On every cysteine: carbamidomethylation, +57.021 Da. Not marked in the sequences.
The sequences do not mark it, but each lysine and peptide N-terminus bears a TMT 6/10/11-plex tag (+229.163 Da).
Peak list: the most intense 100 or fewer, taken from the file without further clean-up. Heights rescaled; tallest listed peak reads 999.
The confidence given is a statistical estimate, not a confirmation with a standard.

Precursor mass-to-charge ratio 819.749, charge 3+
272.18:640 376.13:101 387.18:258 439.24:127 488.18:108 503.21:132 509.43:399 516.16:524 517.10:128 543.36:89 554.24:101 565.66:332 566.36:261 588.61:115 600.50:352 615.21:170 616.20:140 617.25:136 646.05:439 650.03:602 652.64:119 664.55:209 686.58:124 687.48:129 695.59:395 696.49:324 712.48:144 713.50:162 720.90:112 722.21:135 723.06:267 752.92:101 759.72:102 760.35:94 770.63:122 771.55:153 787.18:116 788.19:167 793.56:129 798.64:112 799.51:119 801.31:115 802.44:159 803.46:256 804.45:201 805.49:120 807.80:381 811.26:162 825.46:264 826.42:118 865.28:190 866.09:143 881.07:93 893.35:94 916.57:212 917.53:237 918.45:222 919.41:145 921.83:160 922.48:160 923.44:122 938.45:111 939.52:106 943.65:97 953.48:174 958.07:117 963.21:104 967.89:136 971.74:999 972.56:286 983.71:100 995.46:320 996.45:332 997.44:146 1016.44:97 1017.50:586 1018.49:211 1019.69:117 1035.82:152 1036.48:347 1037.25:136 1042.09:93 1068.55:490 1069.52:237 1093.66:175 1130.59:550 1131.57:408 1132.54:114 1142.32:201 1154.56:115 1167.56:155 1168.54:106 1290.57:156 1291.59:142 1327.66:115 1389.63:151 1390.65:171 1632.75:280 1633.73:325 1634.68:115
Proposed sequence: NLCWDVLCVDQPLVEDPR
Match probability: 99%
Alternative assignments: none in contention
Formula: C104[13C]4H170N27[15N]O33S2
Monoisotopic mass: 2456.2031 Da
Share of listed intensity explained: 50%
Bonds covered: 13 of 17
From protein: Lysosomal alpha-mannosidase (MAN2B1, O00754)
Residues: 266-283
Measured neutral mass: 2456.225 Da
Order not shown by the fragments: N1-W4, P12-L13
Peak assignments: 272.18 = y2 | 387.18 = y3 | 516.16 = y4 | 615.21 = y5 | 825.46 = y7 | 953.48 = y8 | 1068.55 = y9 | 1167.56 = y10 | 1327.66 = y11 | 664.55 = y11^2 | 720.90 = y12^2 | 770.63 = y13^2 | 803.46 = b4 | 1017.50 = b6 | 509.43 = b6^2 | 1130.59 = b7 | 1290.57 = b8 | 646.05 = b8^2 | 1389.63 = b9 | 695.59 = b9^2 | 752.92 = b10^2 | 1632.75 = b11 | 971.74 = b14^2 | 1036.48 = b15^2 | 1093.66 = b16^2 | 1142.32 = b17^2 | 439.24 = b2-18 | 807.80 = b11-18^2 | 517.10 = y4 iso1 | 826.42 = y7 iso1 | 1018.49 = b6 iso1 | 1069.52 = y9 iso1 | 1131.57 = b7 iso1 | 1168.54 = y10 iso1 | 1291.59 = b8 iso1 | 1633.73 = b11 iso1

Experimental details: Source species: Homo sapiens. Recorded for this sample: material: formalin-fixed paraffin-embedded tumour tissue; clinical group: soft tissue sarcoma; mixed: 10 sarcoma patient samples plus pooled reference; fraction: high-pH fraction 04. The digesting enzyme was trypsin. Instrument and fragmentation method: Orbitrap Fusion Lumos, CID. Fragment tolerance: 0.5 m/z.